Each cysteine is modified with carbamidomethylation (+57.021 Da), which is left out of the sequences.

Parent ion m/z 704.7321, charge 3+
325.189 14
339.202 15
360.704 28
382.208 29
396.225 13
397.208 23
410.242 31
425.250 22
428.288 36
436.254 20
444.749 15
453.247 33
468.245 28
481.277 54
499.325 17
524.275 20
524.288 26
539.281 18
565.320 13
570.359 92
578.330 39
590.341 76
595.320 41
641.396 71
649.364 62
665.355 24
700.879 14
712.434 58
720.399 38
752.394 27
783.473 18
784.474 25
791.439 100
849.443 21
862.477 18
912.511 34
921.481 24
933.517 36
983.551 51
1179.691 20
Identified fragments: internal AAPV (339.202), b5+ (382.208), internal PVAE (397.208), internal PVAAA (410.242), a6+ (425.250), y4+ (428.288), b6+ (453.247), internal PVAEA (468.245), internal PVAAAA (481.277), y5+ (499.325), internal PVAEAA (539.281), y6+ (570.359), y13++ (590.341), y7+ (641.396), b8+ (649.364), y8+ (712.434), b9+ (720.399), y9+ (783.473), b10+ (791.439), b11+ (862.477), y10+ (912.511), b12+ (933.517), y11+ (983.551), y13+ (1179.691)
Best candidate: AAPAAAPVAAAAPVAEAAAAAPALK, firm
Mods: none
Formula: C95H158N26O28
Monoisotopic mass: 2111.1739 Da
Error: +0.3 ppm
Intensity explained: 73%
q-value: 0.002
Protein: Biotin carboxyl carrier protein of acetyl-CoA carboxylase (ID616_03215, A0ABD7BEA7)
Neutral mass: 2111.174 Da
Cleavage: one end was not made by the enzyme
Order taken from the database: A1-A5, P7-V8, P13-V14, P22-K25

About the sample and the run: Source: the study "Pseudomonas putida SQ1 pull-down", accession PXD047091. Derived from Pseudomonas putida. Experimental condition: strain: SQ1; material: cell lysate; medium: sulfoquinovose; extract: streptavidin pull-down, on-bead digest. Peptides were generated by digestion with trypsin. For these measurements the instrument was Bruker Daltonics timsTOF series.